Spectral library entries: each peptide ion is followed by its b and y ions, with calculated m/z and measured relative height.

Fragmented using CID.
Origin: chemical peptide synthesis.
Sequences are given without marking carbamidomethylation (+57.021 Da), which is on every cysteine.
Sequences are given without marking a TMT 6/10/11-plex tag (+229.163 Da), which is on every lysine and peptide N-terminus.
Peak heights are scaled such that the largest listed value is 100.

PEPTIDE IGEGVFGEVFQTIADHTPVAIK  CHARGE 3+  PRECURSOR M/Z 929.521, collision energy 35
330.2363 2 y4²⁺
343.2543 8 b1
376.2757 26 y1
400.2757 2 b2
429.2865 2 y6²⁺
489.3598 25 y2
497.8160 3 y7²⁺
529.3184 9 b3
555.3295 3 y8²⁺
560.3969 15 y3
586.3398 7 b4
590.8480 2 y9²⁺
647.3900 3 y10²⁺
659.4653 11 y4
685.4082 8 b5
697.9139 4 y11²⁺
756.5181 100 y5
761.9432 7 y12²⁺
832.4766 7 b6
835.4774 11 y13²⁺
857.5658 23 y6
885.0116 15 y14²⁺
889.4981 6 b7
965.4990 21 b16²⁺
978.0436 3 y16²⁺
994.6247 38 y7
1016.0229 73 b17²⁺
1018.5406 15 b8
1051.5778 4 y17²⁺
1064.5493 2 b18²⁺
1101.1121 7 y18²⁺
1109.6516 8 y8
1114.0835 6 b19²⁺
1117.6091 15 b9
1129.6228 9 y19²⁺
1149.6021 6 b20²⁺
1180.6887 10 y9
1206.1440 21 b21²⁺
1222.6548 4 y21²⁺
1264.6775 10 b10
1293.7728 5 y10
1392.7361 4 b11
1394.8204 4 y11
1493.7838 3 b12
1606.8678 3 b13
1677.9049 3 b14
1792.9319 11 b15

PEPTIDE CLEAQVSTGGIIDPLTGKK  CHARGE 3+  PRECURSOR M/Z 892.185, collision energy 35
376.2757 7 y1
390.2009 3 b1
395.7812 2 y3²⁺
446.3050 7 y4²⁺
502.8470 1 y5²⁺
503.2849 4 b2
551.3734 100 y6²⁺
608.8869 6 y7²⁺
632.3275 13 b3
665.4290 7 y8²⁺
703.3646 7 b4
721.9709 2 y9²⁺
733.5336 3 y2
750.4817 3 y10²⁺
778.9924 6 y11²⁺
790.5551 10 y3
829.5163 5 y12²⁺
831.4232 18 b5
873.0323 12 y13²⁺
922.5665 6 y14²⁺
930.4916 19 b6
986.5958 4 y15²⁺
1004.6868 3 y5
1017.5236 6 b7
1022.1143 8 y16²⁺
1086.6356 2 y17²⁺
1101.7396 31 y6
1118.5713 5 b8
1143.1776 2 y18²⁺
1150.1403 12 b18²⁺
1175.5928 3 b9
1216.7666 12 y7
1232.6143 8 b10
1329.8506 6 y8
1345.6984 6 b11
1458.7823 4 b12
1556.9775 2 y11
1573.8093 31 b13

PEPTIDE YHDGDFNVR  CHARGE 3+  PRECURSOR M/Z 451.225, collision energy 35
175.1190 8 y1
265.6499 48 b2²⁺
268.1530 3 y4²⁺
274.1874 10 y2
323.1633 98 b3²⁺
325.6665 1 y5²⁺
351.6741 43 b4²⁺
354.1772 19 y6²⁺
388.2303 27 y3
393.2336 33 b1
409.1875 100 b5²⁺
411.6907 7 y7²⁺
480.2201 12 y8²⁺
482.7217 6 b6²⁺
530.2924 35 b2
535.2987 57 y4
539.7432 23 b7²⁺
589.2774 6 b8²⁺
645.3194 16 b3
650.3256 23 y5
702.3409 1 b4
707.3471 46 y6
817.3678 3 b5
822.3741 23 y7

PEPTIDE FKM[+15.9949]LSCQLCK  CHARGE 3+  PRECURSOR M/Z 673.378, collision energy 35
268.6568 2 y2²⁺
325.1989 2 y3²⁺
367.7519 12 b2²⁺
376.2757 33 y1
377.2386 12 b1
389.2281 1 y4²⁺
441.2696 11 b3²⁺
469.2435 3 y5²⁺
497.8116 22 b4²⁺
512.7595 3 y6²⁺
536.3064 100 y2
541.3276 25 b5²⁺
621.3430 44 b6²⁺
642.8192 14 y8²⁺
649.3904 50 y3
685.3723 58 b7²⁺
734.4965 4 b2
741.9143 52 b8²⁺
777.4490 23 y4
821.9296 24 b9²⁺
881.5319 2 b3
937.4797 23 y5
994.6160 2 b4
1024.5117 25 y6
1081.6479 5 b5
1137.5958 5 y7
1241.6787 2 b6
1284.6312 1 y8

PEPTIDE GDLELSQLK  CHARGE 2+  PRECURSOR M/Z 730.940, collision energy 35
287.1917 9 b1
376.2757 45 y1
402.2186 100 b2
473.7922 1 y6²⁺
489.3598 32 y2
515.3027 17 b3
617.4184 24 y3
644.3453 69 b4
704.4504 44 y4
757.4293 33 b5
817.5345 56 y5
844.4614 12 b6
946.5771 23 y6
972.5200 26 b7
1059.6611 89 y7
1085.6040 24 b8
1174.6881 8 y8

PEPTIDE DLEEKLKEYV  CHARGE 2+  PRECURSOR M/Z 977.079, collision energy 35
345.1971 15 b1
458.2812 6 b2
537.3158 2 b5²⁺
587.3238 16 b3
593.8578 3 b6²⁺
619.3997 11 y6²⁺
683.9210 15 y7²⁺
716.3664 15 b4
748.4423 6 y8²⁺
767.4501 19 y4
772.4868 47 b7²⁺
804.9843 100 y9²⁺
837.0081 92 b8²⁺
880.5341 16 y5
918.5397 85 b9²⁺
1073.6243 18 b5
1186.7084 15 b6
1237.7920 19 y6
1366.8346 14 y7
1495.8772 6 y8
1543.9663 1 b7
1608.9613 10 y9

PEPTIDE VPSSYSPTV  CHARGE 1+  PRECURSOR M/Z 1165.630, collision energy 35
329.2386 4 b1
403.2187 3 y4
513.3234 4 b3
600.3555 11 b4
763.4188 40 b5
837.3989 100 y8
850.4508 89 b6
947.5035 1 b7
1048.5513 17 b8

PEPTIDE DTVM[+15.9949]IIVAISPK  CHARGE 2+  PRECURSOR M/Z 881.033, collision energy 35
345.1971 8 b1
376.2757 30 y1
446.2448 10 b2
473.3285 100 y2
545.3132 20 b3
560.3605 78 y3
673.4446 34 y4
692.3486 19 b4
708.9385 1 y11²⁺
744.4817 52 y5
805.4327 29 b5
843.5501 50 y6
918.5168 36 b6
956.6342 32 y7
1017.5852 41 b7
1069.7183 13 y8
1088.6223 47 b8
1201.7064 40 b9
1216.7537 9 y9
1288.7384 25 b10
1315.8220 3 y10
1385.7911 1 b11
1416.8698 4 y11

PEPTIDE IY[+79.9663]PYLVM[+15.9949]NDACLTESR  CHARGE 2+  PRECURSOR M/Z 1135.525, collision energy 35
343.2543 13 b1
391.1936 4 y3
476.2137 2 y8²⁺
492.2412 11 y4
533.2351 2 y9²⁺
586.2839 37 b2
605.3253 14 y5
606.7528 5 y10²⁺
656.2870 2 y11²⁺
683.3367 4 b3
712.8290 2 y12²⁺
765.3560 17 y6
794.3607 7 y13²⁺
836.3931 100 y7
842.8871 12 y14²⁺
846.4000 27 b4
951.4200 18 y8
959.4841 29 b5
964.4019 9 y15²⁺
1058.5525 60 b6
1065.4629 39 y9
1205.5879 14 b7
1212.4983 21 y10
1311.5668 28 y11
1319.6309 5 b8
1424.6509 23 y12
1434.6577 50 b9
1505.6949 10 b10
1587.7141 3 y13
1665.7256 10 b11
1684.7670 24 y14
1778.8096 8 b12
1879.8573 2 b13
1927.7966 7 y15

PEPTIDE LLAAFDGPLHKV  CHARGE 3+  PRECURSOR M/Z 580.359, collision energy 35
306.7052 22 y3²⁺
343.2543 5 b1
363.2472 2 y4²⁺
411.7736 7 y5²⁺
440.2843 100 y6²⁺
456.3383 4 b2
475.3441 30 y2
497.7978 4 y7²⁺
527.3754 6 b3
598.4125 12 b4
612.4031 24 y3
632.8662 15 b10²⁺
642.3691 2 y10²⁺
698.9111 3 y11²⁺
725.4871 6 y4
745.4810 6 b5
811.4952 1 b11²⁺
822.5399 3 y5
860.5079 66 b6
879.5613 2 y6
917.5294 16 b7
1127.6663 8 b9

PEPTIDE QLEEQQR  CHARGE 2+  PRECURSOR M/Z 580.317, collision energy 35
175.1190 16 y1
280.6430 2 y4²⁺
303.1775 5 y2
345.1643 3 y5²⁺
358.2288 57 b1
431.2361 53 y3
471.3128 49 b2
560.2787 88 y4
600.3555 93 b3
689.3213 23 y5
729.3980 100 b4
802.4053 55 y6
857.4566 52 b5
985.5152 41 b6

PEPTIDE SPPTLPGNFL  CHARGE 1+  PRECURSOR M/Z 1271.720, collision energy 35
547.2875 11 y5
612.3555 8 b4
660.3715 3 y6
725.4395 33 b5
858.4720 2 y8
879.5137 1 b7
955.5247 100 y9
993.5566 7 b8
1140.6251 11 b9

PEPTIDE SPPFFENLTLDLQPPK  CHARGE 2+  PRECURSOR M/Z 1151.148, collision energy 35
376.2757 32 y1
473.3285 13 y2
570.3813 100 y3
658.3762 5 b4
698.4398 4 y4
805.4446 7 b5
811.5239 27 y5
926.5508 12 y6
934.4872 10 b6
993.0509 65 y15²⁺
1039.6349 6 y7
1048.5302 10 b7
1140.6826 3 y8
1161.6141 7 b8
1253.7666 4 y9
1262.6619 8 b9
1367.8096 6 y10
1375.7460 9 b10
1490.7728 46 b11
1496.8522 5 y11
1603.8569 15 b12
1643.9205 3 y12
1731.9155 83 b13
1828.9683 2 b14
1888.0417 2 y14
1985.0945 8 y15